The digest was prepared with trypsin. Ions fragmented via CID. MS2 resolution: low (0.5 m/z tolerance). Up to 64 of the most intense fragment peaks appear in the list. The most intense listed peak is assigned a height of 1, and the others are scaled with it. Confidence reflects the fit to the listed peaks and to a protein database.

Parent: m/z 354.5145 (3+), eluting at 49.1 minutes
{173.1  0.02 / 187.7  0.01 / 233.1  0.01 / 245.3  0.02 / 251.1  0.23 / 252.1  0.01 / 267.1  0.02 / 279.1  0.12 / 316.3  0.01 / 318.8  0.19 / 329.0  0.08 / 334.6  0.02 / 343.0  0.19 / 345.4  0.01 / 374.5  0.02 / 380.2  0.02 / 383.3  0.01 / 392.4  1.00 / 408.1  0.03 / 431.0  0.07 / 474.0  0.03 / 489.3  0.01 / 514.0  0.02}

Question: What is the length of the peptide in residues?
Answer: 8 amino acid residues.

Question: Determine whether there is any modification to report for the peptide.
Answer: No, there is none to report.

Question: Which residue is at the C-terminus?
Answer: K, that is, lysine.

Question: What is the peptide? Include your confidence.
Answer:
#1 DYFFDKVK | 0.99

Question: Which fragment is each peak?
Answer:
245.3 y4^2
318.8 y5^2
392.4 y6^2
474.0 y7^2
279.1 b2
251.1 a2

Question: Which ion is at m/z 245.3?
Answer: The ion observed at m/z 245.3 is y4^2. It represents the last 4 residues (DKVK), charge 2+.

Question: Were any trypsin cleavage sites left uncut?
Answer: Cleavage was missed after K6, for a total of 1.

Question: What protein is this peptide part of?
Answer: Trifunctional enzyme subunit alpha, mitochondrial (CGI_10023439, K1QSX8), residues 1657 to 1664 (not unique: other genes encoding it, 2).

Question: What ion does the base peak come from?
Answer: mz=392.4; ion=y6^2; description=the last 6 residues (FFDKVK), charge 2+